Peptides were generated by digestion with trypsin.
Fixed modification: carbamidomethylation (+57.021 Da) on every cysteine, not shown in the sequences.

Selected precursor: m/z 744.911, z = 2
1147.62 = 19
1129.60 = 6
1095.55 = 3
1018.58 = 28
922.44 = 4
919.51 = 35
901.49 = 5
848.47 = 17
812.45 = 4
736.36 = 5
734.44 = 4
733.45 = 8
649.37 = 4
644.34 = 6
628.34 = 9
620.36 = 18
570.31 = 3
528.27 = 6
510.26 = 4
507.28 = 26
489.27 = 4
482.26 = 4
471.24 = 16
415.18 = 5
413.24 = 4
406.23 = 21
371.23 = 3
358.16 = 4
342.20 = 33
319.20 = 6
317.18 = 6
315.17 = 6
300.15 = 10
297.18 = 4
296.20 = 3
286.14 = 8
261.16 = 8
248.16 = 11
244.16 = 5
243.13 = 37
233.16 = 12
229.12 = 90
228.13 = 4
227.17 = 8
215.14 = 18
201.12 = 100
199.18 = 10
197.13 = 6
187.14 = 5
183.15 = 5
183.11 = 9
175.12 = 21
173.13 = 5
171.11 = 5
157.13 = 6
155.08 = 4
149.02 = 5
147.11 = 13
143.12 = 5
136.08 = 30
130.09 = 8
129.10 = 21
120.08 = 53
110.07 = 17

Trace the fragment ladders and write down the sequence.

The uncharged mass of the precursor at m/z 744.911 (2+) is 1487.807 Da.

y ladder, read from the C-terminal end, beginning with water plus a proton (19.018):
y1 147.11: +128.09 = K
y2 248.16: +101.05 = T
y3 319.20: +71.04 = A
y4 406.23: +87.03 = S
y5 507.28: +101.05 = T
y6 620.36: +113.08 = L/I
y7 733.45: +113.09 = L/I
y8 848.47: +115.02 = D
y9 919.51: +71.04 = A
y10 1018.58: +99.07 = V
y11 1147.62: +129.04 = E
Last y ion to whole peptide (MH+): 341.19 = a gap that this step does not resolve

b series, read from the N-terminus, starting from a proton (1.007):
b2 229.12: +228.11 = a gap consistent with D + L/I, or E + V, or M + P
b3 342.20: +113.08 = L/I
b4 471.24: +129.04 = E
b5 570.31: +99.07 = V

These steps get as far as (228.11 Da)LEVADLLTSATK, leaving the gaps open. Mass does not tell L from I, so L stands for either.

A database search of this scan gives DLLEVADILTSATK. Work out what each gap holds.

228.11: DL, 228.111 by calculation
Calculated mass 1487.808 Da; observed 1487.807 Da.

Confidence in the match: high, 99%
Labelled peaks:
y_1 147.11
y_2 248.16
y_3 319.20
y_4 406.23
y_5 507.28
y_6 620.36
y_7 733.45
y_8 848.47
y_9 919.51
y_10 1018.58
y_11 1147.62
b_2 229.12
b_3 342.20
b_4 471.24
b_5 570.31
y_1-18 129.10
y_1-17 130.09
y_5-18 489.27
y_9-18 901.49
a_2 201.12
int. VA-28 143.12
int. VA 171.11
int. LT-28 187.14
int. LT-18 197.13
int. LL-28 199.18
int. LT 215.14
int. LL 227.17
int. LE 243.13
int. VAD 286.14
int. EVA 300.15
int. LEVA 413.24
int. EVAD 415.18